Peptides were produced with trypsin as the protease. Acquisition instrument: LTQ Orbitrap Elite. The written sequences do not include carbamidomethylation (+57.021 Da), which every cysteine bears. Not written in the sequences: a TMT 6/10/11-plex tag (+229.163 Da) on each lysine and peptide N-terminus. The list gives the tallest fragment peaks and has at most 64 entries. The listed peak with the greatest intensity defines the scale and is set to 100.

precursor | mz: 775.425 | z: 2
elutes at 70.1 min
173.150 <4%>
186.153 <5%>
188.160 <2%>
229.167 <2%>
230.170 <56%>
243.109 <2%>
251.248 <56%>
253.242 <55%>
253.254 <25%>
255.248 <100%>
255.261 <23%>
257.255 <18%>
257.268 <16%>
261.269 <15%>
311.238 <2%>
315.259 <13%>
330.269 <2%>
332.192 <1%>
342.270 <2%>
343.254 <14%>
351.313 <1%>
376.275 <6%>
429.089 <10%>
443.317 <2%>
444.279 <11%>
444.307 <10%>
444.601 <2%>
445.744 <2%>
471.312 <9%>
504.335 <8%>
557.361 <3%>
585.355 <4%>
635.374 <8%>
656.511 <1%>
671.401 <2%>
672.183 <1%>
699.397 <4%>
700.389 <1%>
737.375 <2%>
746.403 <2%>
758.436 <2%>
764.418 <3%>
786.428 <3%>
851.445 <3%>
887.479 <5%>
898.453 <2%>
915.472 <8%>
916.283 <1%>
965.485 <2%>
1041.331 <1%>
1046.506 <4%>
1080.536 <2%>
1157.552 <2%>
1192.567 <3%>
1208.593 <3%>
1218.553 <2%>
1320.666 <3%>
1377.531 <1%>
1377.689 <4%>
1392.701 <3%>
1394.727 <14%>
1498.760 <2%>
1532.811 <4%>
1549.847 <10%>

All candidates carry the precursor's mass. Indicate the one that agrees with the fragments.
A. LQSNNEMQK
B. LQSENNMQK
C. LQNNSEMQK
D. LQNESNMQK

C; LQNNSEMQK. Looking at matched b and y ions, we get 9 for A, 7 for B, 13 for C and 9 for D.

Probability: 99%
Fragment ions: 376.28: y1; 504.34: y2; 635.37: y3; 764.42: y4; 851.45: y5; 965.49: y6; 343.25: b1; 471.31: b2; 585.36: b3; 699.40: b4; 786.43: b5; 915.47: b6; 1046.51: b7; 746.40: y4-H2O; 898.45: b6-NH3; 1157.55: b8-NH3; 315.26: a1; 443.32: a2; 557.36: a3; 671.40: a4; 758.44: a5; 887.48: a6; 1549.85: precursor; 230.17: tag ion